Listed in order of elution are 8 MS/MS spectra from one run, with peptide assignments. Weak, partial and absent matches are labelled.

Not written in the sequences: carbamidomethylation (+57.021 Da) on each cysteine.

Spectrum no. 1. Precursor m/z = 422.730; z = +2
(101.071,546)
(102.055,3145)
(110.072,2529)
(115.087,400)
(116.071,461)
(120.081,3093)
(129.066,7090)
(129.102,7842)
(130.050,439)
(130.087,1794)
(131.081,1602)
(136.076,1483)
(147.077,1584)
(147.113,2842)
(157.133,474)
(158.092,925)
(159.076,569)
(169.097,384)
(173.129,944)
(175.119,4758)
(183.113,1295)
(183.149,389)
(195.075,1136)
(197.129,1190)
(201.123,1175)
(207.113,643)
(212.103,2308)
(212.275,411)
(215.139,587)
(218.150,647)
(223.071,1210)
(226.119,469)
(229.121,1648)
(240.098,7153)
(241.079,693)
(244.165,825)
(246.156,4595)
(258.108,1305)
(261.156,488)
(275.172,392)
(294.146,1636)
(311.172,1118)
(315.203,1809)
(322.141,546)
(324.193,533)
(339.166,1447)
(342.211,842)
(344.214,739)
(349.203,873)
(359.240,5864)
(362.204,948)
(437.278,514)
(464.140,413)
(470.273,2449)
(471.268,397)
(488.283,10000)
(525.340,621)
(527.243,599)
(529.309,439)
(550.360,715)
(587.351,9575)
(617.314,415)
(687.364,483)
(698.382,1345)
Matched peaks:
488.283	y_4
587.351	y_5
240.098	b_2-H2O
359.240	y_3
175.119	y_1
246.156	y_2
102.055	a_1
470.273	y_4-H2O
229.121	internal VE
339.166	b_3-H2O
698.382	y_6-NH3
258.108	b_2
201.123	internal VE-CO
158.092	y_1-NH3
349.203	y_6-H2O++
342.211	y_3-NH3
241.079	b_2-NH3
101.071	imm. Q
Proposed sequence: EQVEIAR (strong)
Bond coverage: 5 of 6 | From protein: GMP synthase [glutamine-hydrolyzing] (GUA1, P38625) | Residues: 419-425 | Neutral mass: 843.445 Da | Stretches of unproven order: E1-Q2

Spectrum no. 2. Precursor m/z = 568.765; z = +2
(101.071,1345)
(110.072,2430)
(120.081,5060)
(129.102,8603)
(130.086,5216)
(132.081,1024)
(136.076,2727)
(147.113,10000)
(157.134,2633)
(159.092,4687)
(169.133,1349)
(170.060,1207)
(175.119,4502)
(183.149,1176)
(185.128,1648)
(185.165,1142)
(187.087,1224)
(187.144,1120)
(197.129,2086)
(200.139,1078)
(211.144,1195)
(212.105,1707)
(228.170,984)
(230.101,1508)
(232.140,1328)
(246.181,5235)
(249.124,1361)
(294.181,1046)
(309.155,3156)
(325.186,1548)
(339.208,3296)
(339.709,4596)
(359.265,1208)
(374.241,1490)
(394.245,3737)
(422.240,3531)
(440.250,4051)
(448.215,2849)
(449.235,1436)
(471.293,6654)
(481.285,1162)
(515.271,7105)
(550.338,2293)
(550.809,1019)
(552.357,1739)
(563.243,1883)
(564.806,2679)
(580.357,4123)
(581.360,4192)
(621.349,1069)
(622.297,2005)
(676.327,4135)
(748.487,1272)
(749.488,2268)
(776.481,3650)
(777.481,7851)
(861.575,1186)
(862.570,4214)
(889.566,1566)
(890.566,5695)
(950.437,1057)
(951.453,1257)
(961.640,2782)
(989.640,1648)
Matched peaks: no ion series assigned
Proposed sequence: not identified
Neutral mass: 1135.515 Da

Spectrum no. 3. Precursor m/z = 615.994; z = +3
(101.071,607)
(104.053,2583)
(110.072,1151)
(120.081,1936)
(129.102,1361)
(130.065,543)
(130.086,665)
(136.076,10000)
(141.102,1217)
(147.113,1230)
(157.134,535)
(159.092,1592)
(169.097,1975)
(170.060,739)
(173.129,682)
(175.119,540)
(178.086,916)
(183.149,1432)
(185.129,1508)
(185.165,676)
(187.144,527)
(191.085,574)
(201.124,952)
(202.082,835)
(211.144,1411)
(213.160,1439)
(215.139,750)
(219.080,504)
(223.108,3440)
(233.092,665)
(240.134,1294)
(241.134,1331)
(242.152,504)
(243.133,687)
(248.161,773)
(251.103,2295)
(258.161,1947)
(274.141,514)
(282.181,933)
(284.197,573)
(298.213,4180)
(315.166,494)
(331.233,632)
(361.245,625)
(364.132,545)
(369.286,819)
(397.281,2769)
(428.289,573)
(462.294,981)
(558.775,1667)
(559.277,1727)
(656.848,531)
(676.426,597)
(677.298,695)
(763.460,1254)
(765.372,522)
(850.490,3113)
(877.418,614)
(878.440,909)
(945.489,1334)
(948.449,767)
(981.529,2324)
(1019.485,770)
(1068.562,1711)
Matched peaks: no ion series assigned
Proposed sequence: no peptide assigned
Neutral mass: 1844.960 Da

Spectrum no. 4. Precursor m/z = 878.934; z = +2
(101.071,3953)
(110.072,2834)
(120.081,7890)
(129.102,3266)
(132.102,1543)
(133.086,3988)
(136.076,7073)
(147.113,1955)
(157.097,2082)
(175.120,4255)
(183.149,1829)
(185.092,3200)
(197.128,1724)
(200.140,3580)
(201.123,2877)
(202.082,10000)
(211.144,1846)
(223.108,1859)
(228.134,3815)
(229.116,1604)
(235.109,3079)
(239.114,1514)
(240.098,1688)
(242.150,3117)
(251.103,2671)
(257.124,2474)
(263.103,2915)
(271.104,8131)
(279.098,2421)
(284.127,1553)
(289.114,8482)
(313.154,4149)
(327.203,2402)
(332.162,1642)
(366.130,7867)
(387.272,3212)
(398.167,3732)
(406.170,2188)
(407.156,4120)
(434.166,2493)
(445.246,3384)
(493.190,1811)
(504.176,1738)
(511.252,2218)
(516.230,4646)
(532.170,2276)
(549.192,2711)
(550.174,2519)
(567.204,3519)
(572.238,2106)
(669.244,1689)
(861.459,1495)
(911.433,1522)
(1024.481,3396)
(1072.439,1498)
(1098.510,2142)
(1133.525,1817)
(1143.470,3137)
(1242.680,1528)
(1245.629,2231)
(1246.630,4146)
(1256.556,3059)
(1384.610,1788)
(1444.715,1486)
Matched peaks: no ion series assigned
Proposed sequence: no confident match
Neutral mass: 1755.853 Da

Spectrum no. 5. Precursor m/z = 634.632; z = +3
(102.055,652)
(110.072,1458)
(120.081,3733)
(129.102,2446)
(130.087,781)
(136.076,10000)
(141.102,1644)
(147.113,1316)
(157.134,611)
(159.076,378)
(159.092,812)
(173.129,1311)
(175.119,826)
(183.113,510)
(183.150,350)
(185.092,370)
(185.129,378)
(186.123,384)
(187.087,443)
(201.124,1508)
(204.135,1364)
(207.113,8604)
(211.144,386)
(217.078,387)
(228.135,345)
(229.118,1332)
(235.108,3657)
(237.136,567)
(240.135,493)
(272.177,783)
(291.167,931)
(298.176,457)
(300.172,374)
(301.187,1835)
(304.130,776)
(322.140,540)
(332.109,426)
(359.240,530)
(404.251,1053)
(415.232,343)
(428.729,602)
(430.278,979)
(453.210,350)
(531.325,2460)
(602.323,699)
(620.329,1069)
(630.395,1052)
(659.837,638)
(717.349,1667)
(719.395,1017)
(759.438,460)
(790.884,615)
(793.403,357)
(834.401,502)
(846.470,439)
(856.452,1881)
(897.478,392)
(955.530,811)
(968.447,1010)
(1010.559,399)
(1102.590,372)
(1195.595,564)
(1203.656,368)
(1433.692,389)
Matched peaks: no ion series assigned
Proposed sequence: none found
Neutral mass: 1900.874 Da

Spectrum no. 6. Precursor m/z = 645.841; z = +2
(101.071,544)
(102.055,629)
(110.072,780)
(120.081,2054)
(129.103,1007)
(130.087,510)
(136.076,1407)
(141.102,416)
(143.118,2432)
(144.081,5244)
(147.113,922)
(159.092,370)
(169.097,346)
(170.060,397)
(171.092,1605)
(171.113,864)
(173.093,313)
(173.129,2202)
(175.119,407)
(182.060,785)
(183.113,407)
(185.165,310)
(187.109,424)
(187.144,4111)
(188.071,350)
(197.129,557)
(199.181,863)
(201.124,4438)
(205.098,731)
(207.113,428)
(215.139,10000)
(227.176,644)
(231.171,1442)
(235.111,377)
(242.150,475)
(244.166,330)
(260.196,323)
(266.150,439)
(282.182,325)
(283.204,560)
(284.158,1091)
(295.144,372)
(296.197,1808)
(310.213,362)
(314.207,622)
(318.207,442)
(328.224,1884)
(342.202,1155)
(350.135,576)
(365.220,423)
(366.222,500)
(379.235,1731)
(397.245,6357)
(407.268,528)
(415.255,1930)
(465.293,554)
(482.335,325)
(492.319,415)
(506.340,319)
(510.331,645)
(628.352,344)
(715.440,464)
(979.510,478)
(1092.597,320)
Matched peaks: no ion series assigned
Proposed sequence: unidentified
Neutral mass: 1289.667 Da

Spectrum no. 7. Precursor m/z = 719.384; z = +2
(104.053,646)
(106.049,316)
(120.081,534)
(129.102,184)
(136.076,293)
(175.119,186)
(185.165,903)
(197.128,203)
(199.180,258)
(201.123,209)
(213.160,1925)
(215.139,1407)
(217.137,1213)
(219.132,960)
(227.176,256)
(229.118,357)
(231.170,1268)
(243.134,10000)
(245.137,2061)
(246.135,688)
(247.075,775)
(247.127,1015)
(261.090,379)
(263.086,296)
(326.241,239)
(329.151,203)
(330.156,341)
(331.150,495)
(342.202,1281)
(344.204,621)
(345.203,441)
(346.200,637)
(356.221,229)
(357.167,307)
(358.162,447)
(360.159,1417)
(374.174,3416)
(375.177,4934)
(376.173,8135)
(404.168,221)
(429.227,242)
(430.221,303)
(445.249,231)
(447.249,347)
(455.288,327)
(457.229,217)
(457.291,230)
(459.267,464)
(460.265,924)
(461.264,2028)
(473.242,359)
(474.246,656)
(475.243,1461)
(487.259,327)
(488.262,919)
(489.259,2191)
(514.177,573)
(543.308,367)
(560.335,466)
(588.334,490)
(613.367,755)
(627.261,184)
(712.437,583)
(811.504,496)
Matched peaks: no ion series assigned
Proposed sequence: no peptide assigned
Neutral mass: 1436.753 Da

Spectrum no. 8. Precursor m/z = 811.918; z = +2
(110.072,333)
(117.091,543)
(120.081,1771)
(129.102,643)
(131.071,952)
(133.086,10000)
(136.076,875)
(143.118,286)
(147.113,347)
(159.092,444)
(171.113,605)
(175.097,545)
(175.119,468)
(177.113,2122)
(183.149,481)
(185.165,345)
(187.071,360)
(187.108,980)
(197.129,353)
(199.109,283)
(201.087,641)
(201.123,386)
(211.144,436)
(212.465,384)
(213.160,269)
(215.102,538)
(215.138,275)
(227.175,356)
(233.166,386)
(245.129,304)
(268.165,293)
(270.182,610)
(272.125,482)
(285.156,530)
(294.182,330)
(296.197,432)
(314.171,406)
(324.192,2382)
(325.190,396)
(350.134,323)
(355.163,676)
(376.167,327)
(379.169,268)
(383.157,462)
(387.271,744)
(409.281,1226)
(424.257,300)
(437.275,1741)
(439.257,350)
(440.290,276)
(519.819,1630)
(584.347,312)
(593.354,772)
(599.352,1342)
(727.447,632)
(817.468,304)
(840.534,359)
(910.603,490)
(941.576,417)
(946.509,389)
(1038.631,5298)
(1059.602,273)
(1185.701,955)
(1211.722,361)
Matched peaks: no ion series assigned
Proposed sequence: not identified
Neutral mass: 1621.821 Da

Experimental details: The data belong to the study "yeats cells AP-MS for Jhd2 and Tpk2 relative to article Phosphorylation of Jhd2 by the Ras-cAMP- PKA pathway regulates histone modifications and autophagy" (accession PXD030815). The material is from Saccharomyces cerevisiae. Conditions of this sample: material: affinity-purified protein complexes from cell lysate; medium: YPD rich medium; time: grown to OD600 1.0; extract: anti-FLAG or IgG bead affinity purification, on-bead trypsin digest. Digestion was done with trypsin. MS2 spectra: HCD, acquired on Q Exactive HF.